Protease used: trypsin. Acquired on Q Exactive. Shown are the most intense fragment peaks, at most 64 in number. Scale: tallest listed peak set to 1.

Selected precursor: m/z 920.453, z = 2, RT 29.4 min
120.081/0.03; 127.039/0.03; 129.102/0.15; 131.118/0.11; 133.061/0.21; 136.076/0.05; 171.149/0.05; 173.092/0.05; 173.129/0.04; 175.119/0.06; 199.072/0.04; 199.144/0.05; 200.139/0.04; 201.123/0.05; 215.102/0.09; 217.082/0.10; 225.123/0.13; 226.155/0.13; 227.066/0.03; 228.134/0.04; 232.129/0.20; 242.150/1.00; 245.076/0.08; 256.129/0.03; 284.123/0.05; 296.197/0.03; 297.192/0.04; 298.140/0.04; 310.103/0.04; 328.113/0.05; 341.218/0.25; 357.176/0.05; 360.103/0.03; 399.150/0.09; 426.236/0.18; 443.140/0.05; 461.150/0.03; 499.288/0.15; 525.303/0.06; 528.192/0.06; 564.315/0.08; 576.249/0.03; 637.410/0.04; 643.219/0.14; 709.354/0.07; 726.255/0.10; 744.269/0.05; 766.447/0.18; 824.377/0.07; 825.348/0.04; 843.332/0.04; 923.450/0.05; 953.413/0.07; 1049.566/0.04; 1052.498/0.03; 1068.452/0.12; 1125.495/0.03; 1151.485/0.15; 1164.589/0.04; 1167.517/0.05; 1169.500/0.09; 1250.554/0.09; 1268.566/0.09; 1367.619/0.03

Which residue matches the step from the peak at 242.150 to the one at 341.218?
The distance between the peaks is 99.068, which fits the residue mass of valine (V), 99.068.

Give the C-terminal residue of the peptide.
N, asparagine.

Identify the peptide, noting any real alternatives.
IQVPKAEPGEDEDTVVN
Chance of being right: 0.99
Could also be: n/a

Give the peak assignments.
y1 (133.061) | y2 (232.129) | b2 (242.150) | b3 (341.218) | b6 (637.410) | b7 (766.447) | b10 (1049.566) | b11 (1164.589) | y2-NH3 (215.102) | b2-NH3 (225.123) | internal-EPG (284.123) | internal-PKA (297.192) | internal-AEP (298.140) | internal-DED (360.103) | internal-PGED (399.150) | internal-PKAE (426.236) | internal-DEDT (461.150) | internal-PGEDE (528.192) | internal-PGEDED (643.219)

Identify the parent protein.
Vigilin 1 (AA0117_g6680, A0A4Q4NFR8, Alternaria alternata), residues 241 to 257; number of other genes with the same peptide: 1.

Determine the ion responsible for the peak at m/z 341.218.
m/z 341.218 = b3; the first 3 residues (IQV), charge 1+.